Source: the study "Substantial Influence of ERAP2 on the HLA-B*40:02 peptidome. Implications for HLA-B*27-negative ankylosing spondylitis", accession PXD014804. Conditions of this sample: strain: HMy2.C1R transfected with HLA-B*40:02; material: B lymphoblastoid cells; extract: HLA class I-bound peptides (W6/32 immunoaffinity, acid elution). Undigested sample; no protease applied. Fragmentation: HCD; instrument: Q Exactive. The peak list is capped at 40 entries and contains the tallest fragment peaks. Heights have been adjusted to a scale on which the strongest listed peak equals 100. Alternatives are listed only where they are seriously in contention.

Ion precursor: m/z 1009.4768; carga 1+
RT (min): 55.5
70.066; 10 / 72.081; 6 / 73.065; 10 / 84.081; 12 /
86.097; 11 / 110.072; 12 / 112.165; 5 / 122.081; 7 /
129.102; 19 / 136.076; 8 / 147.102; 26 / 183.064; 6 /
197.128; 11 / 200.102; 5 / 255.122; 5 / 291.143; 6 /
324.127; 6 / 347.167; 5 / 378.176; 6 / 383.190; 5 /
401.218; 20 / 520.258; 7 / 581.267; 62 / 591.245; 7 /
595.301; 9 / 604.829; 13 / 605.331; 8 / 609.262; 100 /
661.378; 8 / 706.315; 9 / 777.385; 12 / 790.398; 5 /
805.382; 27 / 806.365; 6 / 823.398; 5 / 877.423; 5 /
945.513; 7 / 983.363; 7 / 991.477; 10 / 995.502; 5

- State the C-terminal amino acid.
  Tryptophan, W.

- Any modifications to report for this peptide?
  No, there is none to report.

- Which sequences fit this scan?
  #1 GEVEGHPVW (prob. 99%)

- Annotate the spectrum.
  y3 at 401.218; y5 at 595.301; b6 at 609.262; b7 at 706.315; b8 at 805.382; a6 at 581.267; a8 at 777.385; PV internal at 197.128; immonium P at 70.066; immonium V at 72.081; immonium H at 110.072

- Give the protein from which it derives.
  Nuclear pore complex protein Nup93 (NUP93, Q8N1F7), residues 311 to 319.

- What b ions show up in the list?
  b6, b7 and b8.

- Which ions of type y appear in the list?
  y3 and y5.

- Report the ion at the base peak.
  The m/z 609.262 peak is b6, meaning the first 6 residues (GEVEGH), charge 1+.